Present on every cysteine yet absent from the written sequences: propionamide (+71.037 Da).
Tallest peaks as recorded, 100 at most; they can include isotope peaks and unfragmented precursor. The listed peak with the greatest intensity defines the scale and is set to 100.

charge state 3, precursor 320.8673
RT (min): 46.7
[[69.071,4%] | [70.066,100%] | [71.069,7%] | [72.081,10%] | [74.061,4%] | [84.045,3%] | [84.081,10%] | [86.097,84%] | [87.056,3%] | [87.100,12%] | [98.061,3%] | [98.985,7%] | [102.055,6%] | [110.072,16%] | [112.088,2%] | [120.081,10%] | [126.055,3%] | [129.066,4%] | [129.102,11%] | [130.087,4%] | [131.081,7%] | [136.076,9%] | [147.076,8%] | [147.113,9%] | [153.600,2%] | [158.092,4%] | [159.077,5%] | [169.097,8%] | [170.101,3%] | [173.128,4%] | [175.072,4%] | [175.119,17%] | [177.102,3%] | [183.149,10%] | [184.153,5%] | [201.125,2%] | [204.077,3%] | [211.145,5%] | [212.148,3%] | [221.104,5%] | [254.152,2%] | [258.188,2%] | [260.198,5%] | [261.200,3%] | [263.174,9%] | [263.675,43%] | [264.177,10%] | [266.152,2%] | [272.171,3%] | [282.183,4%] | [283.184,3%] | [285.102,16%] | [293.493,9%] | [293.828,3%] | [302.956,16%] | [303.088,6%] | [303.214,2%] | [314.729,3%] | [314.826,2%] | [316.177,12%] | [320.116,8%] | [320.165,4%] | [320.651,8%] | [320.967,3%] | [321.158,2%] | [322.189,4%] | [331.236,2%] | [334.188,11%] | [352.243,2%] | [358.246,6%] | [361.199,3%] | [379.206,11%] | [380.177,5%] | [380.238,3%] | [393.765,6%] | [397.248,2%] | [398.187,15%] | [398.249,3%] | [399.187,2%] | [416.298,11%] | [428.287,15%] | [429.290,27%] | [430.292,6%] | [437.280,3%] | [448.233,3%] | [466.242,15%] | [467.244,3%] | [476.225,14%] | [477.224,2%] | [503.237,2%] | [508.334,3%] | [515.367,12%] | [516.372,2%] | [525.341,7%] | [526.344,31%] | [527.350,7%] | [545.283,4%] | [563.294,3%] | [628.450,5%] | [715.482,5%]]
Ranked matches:
* SSASLVLKR [near certain, 99%]
Modified residues: none
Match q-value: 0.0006
Taxon: Homo sapiens
Neutral mass: 959.580 Da
Explained peaks:
72.081	imm(V)
84.081	imm(K-NH3)
86.097	imm(L/I)
87.100	imm(L/I)+i
112.088	imm(R-NH3)
147.076	a2
158.092	y1-NH3
175.072	b2
175.119	y1
258.188	y4(2+)
303.214	y2
314.729	y5(2+)
358.246	y6(2+)
393.765	y7(2+)
416.298	y3
437.280	y8(2+)
515.367	y4
516.372	y4+i
628.450	y5
715.482	y6

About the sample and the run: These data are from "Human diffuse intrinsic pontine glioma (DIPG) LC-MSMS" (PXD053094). Derived from Homo sapiens. Protein cleavage by trypsin. For these measurements the instrument was Q Exactive HF and fragmentation was done by HCD.